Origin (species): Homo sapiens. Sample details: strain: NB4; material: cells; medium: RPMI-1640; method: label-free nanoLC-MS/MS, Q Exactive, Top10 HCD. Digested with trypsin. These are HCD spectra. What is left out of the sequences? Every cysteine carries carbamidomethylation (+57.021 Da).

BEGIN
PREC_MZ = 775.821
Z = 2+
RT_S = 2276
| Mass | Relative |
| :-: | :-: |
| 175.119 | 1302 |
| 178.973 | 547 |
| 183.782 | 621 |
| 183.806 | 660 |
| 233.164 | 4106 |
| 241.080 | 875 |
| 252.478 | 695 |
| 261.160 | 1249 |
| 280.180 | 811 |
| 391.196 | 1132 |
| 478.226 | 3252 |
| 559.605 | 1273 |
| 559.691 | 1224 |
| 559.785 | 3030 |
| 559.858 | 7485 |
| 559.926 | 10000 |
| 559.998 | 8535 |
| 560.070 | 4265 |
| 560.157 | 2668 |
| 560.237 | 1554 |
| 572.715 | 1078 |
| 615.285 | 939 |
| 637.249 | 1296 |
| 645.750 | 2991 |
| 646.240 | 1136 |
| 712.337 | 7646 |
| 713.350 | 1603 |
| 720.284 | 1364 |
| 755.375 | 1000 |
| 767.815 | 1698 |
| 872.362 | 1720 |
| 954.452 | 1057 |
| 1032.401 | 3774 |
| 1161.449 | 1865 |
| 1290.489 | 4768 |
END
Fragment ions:
ion	m/z
y1	175.119
a2	233.164
b2	261.160
y3	391.196
y4	478.226
y9-NH3++	572.715
y5	615.285
y10++	645.750
y6	712.337
y7	872.362
y8	1032.401
y9	1161.449
y10	1290.489
Assignment: LFQ[Deamidated]ECCPHSTDR (secure, 99%)
Bond coverage: 9 of 11
Protein match: Heterogeneous nuclear ribonucleoprotein K (HNRNPK, P61978)
Stretches of unproven order: L1-F2, T10-D11